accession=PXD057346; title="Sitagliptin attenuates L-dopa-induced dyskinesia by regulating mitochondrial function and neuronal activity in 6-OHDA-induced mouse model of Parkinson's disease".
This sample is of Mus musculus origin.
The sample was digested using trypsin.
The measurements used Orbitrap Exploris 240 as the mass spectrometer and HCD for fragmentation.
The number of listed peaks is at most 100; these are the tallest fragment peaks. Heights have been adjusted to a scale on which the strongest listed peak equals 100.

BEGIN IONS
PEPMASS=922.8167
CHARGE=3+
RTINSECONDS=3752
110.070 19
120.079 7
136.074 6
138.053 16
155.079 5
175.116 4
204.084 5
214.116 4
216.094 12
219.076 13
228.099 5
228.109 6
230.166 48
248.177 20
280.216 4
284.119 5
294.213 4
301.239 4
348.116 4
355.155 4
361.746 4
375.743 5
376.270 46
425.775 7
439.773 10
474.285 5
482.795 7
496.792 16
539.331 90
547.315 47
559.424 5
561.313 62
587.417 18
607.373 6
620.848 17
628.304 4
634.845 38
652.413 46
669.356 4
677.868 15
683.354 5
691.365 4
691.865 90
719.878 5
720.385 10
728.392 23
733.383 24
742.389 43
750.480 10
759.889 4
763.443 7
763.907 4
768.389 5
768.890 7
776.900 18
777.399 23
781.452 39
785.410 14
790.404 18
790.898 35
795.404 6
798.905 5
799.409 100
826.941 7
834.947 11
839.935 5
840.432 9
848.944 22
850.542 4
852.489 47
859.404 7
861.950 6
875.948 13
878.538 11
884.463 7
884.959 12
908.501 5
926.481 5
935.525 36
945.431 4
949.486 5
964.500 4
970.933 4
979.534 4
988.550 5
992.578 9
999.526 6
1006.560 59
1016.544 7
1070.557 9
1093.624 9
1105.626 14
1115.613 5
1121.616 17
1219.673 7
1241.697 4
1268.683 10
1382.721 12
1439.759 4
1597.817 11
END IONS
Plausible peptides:
- [+229.1629]-K[+229.1629]YQNEFNTNVAM[+15.9949]AEIYK[+229.1629]: near certain, 99%
Theoretical neutral mass: 2765.4667 Da | Precursor mass error: -13.9 ppm | Species: Mus musculus
Assigned peaks:
immonium F 120.079
immonium Y 136.074
NV internal 214.116
NT internal 216.094
AM[+15.9949] internal 219.076
tag ion 230.166
b1^2 294.213
M[+15.9949]AE internal 348.116
b2^2 375.743
y1 376.270
b3^2 439.773
b4^2 496.792
y2 539.331
a1 559.424
b5^2 561.313
b1 587.417
b6^2 634.845
y3 652.413
b7-NH3^2 683.354
b7^2 691.865
b8-H2O^2 733.383
b8^2 742.389
b2 750.480
y4-H2O 763.443
y4 781.452
b9-H2O^2 790.404
b9-NH3^2 790.898
b9^2 799.409
b10-H2O^2 839.935
b10-NH3^2 840.432
b10^2 848.944
a3 850.542
y5 852.489
b11-NH3^2 875.948
b3 878.538
b11^2 884.463
b11^2 iso1 884.959
y6-CH4SO 935.525
b4 992.578
y6 999.526
y7-CH4SO 1006.560
y7 1070.557
a5 1093.624
y8-CH4SO 1105.626
b5 1121.616
y9-CH4SO 1219.673
b6 1268.683
b7 1382.721
b9 1597.817